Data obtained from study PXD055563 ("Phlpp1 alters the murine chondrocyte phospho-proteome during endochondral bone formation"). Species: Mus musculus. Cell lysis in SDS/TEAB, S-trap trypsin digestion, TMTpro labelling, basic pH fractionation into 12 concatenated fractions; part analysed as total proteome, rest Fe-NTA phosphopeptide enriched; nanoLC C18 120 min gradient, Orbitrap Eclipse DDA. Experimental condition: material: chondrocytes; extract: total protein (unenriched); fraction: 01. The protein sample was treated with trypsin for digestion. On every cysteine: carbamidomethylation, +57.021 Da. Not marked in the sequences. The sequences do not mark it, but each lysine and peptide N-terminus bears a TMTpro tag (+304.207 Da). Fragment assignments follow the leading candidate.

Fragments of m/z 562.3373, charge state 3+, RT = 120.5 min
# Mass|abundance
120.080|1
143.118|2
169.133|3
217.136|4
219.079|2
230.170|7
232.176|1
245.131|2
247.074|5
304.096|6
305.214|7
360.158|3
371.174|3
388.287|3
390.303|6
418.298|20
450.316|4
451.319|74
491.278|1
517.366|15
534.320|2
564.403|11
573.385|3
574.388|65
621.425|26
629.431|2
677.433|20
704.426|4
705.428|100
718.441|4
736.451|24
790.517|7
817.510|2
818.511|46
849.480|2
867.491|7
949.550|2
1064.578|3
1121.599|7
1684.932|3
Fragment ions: [(451.32, "y_1"), (564.40, "y_2"), (621.43, "y_3"), (736.45, "y_4"), (867.49, "y_5"), (418.30, "b_1"), (517.37, "b_2"), (574.39, "b_3"), (705.43, "b_4"), (818.51, "b_5"), (949.55, "b_6"), (1064.58, "b_7"), (1121.60, "b_8"), (718.44, "y_4-H2O"), (849.48, "y_5-H2O"), (390.30, "a_1"), (677.43, "a_4"), (790.52, "a_5"), (217.14, "int(ML-CO)"), (219.08, "int(MD-CO)"), (245.13, "int(ML)"), (247.07, "int(MD)"), (304.10, "int(MDG)"), (360.16, "int(LMD)"), (305.21, "whole tag")]
Peptide call: LVGMLMDGLK
Match confidence: high, 99%
Calculated mass: 1683.9913 Da | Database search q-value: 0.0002 | Source protein: Ectonucleotide pyrophosphatase/phosphodiesterase family member 1 (Enpp1, P06802) | Measured neutral mass: 1683.990 Da | Order not fixed by the main ion series: none